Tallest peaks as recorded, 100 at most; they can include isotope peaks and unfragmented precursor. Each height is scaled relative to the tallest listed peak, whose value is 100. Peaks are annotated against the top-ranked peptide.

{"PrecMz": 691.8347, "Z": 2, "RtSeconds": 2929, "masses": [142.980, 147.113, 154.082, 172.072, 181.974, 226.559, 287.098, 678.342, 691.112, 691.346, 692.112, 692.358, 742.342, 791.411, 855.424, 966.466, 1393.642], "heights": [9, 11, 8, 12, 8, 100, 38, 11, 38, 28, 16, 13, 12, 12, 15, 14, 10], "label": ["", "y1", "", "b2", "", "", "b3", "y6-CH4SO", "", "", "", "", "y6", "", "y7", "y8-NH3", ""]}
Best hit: GNDLQIGM(+15.99)YVEK
Conf.: 45%
Not ruled out: GNDIQIGM(+15.99)YVEK, 45%
Leucine and isoleucine cannot be told apart here.
Measured neutral mass: 1381.655 Da

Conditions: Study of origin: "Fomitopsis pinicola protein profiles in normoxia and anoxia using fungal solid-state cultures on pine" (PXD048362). The origin of the sample is Fomitopsis pinicola. The enzyme used for digestion was trypsin. Note that the instrument was Orbitrap Exploris 480.